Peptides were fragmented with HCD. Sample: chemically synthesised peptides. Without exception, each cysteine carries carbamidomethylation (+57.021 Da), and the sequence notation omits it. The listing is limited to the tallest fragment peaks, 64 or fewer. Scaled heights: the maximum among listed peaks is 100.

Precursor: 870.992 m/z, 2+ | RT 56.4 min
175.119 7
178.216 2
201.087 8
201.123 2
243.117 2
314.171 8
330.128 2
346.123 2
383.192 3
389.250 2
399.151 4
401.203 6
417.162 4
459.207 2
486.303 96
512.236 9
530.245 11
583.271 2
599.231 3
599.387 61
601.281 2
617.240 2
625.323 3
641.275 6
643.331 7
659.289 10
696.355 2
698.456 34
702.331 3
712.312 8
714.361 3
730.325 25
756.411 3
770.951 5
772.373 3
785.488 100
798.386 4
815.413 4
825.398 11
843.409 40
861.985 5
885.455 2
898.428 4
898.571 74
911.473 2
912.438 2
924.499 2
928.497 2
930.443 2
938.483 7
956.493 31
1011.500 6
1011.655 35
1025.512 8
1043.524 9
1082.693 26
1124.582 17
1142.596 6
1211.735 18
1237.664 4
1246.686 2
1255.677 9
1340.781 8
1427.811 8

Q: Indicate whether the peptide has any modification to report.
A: No modification to report.

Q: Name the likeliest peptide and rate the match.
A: AELSEEALLSVLPTIR
Confidence: confident, 99%

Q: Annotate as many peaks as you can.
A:
y1: 175.119
b2: 201.087
int LS: 201.123
b3: 314.171
int EEA: 330.128
int SEE: 346.123
b4-H2O: 383.192
y3: 389.250
b4: 401.203
int SEEA: 417.162
int ELSE: 459.207
y4: 486.303
b5-H2O: 512.236
b5: 530.245
y5: 599.387
b6-H2O: 641.275
b6: 659.289
y6: 698.456
a7: 702.331
b7-H2O: 712.312
b7: 730.325
y14^2: 770.951
y7: 785.488
a8: 815.413
b8-H2O: 825.398
b8: 843.409
prec-H2O^2: 861.985
y8: 898.571
a9: 928.497
b9-H2O: 938.483
b9: 956.493
y9: 1011.655
b10-H2O: 1025.512
b10: 1043.524
y10: 1082.693
b11-H2O: 1124.582
b11: 1142.596
y11: 1211.735
b12-H2O: 1237.664
b12: 1255.677
y12: 1340.781
y13: 1427.811

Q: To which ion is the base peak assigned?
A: Ion: y7. m/z: 785.488. Corresponds to the last 7 residues (SVLPTIR), charge 1+.